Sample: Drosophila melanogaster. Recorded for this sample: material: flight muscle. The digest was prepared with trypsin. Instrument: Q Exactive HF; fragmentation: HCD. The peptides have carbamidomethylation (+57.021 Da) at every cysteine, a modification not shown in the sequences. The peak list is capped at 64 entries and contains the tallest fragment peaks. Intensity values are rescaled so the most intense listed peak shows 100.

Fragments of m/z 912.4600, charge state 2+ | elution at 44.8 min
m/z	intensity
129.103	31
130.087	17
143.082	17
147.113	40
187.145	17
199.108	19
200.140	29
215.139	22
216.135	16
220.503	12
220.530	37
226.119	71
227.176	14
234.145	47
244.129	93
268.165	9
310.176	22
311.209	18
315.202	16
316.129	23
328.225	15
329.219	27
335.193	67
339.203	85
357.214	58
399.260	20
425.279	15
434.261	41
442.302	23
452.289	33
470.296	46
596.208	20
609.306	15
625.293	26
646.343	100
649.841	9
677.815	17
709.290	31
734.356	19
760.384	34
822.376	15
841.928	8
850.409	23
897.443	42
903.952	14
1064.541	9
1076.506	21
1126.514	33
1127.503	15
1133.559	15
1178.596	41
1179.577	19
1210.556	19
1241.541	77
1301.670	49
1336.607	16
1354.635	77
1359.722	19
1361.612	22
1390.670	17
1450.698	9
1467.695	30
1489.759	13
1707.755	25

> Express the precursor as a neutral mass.
Multiplying (m/z − 1.00728) by 2 gives a neutral mass of 1822.905 Da.

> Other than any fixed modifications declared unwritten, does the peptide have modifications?
Nope.

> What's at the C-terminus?
It is lysine (K).

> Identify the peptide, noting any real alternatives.
AATLLLDNDHNPDVTSK
Assignment confidence: 99%

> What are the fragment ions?
129.10 y1-18, 130.09 y1-17, 143.08 b2, 147.11 y1, 187.15 internal TL-28, 215.14 internal TL, 216.14 a3, 226.12 b3-18, 227.18 internal LL, 234.15 y2, 244.13 b3, 328.23 internal TLL, 329.22 a4, 335.19 y3, 339.20 b4-18, 357.21 b4, 399.26 internal ATLL, 434.26 y4, 442.30 a5, 452.29 b5-18, 470.30 b5, 646.34 y6, 677.82 y12(2+), 734.36 y13(2+), 760.38 y7, 897.44 y8, 903.95 precursor-17(2+), 1064.54 b10, 1126.51 y10, 1241.54 y11, 1336.61 y12-18, 1354.64 y12, 1390.67 b13, 1450.70 y13-17, 1467.70 y13

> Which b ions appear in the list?
b2, b3, b4, b5, b10 and b13.

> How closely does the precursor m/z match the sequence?
The calculated m/z equals 912.4603; accordingly, the error equals -0.4 ppm.

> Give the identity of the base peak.
Peak m/z 646.343 -> y6: the last 6 residues (PDVTSK), charge 1+.